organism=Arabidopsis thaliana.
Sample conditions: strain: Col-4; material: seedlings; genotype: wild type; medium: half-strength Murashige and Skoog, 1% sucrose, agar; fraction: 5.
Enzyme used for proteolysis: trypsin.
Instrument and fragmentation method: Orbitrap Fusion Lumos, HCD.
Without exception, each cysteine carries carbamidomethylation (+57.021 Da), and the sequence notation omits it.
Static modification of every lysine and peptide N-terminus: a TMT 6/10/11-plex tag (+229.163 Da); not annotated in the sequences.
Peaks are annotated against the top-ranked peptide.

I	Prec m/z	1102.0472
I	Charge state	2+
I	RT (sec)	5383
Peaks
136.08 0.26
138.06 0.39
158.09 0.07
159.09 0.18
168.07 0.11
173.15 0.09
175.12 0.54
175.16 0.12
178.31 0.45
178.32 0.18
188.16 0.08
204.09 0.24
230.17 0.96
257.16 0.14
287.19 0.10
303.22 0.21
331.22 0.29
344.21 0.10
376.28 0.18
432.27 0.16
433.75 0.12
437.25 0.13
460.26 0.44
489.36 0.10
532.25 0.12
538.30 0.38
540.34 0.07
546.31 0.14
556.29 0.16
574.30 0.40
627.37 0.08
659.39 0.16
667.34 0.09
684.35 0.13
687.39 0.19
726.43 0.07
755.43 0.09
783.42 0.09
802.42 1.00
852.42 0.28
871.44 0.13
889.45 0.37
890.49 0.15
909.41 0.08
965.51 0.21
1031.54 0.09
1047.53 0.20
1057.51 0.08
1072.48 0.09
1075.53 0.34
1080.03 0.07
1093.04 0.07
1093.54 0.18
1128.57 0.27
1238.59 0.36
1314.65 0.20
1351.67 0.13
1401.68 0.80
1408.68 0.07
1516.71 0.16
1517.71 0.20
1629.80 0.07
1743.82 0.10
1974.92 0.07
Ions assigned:
mz,ion
175.12,y1 +R
437.25,y3 +YV
538.30,y4 +T
667.34,y5 +E
852.42,y7 +GQ
965.51,y8 +L
1128.57,y9 +Y
1314.65,y10 +W
1401.68,y11 +S
1516.71,y12 +D
1629.80,y13 +L
1743.82,y14 +N
331.22,b1 +T
460.26,b2 +E
574.30,b3 +N
687.39,b4 +L
802.42,b5 +D
889.45,b6 +S
1075.53,b7 +W
1238.59,b8 +Y
1351.67,b9 +L
1408.68,b10 +G
158.09,y1-NH3
257.16,y2-NH3
556.29,b3-H2O
871.44,b6-H2O
1057.51,b7-H2O
303.22,a1
432.27,a2
546.31,a3
659.39,a4
1047.53,a7
1093.04,precursor-H2O++
1093.54,precursor-NH3++
136.08,imm. Y
159.09,imm. W
230.17,intact tag
1517.71,y12 13C
Plausible peptides:
  TENLDSWYLGQETYVR (confidence 99%)
PTMs: only the fixed ones; Neutral mass: 2202.080 Da; Residues the ladder does not order: Y14-V15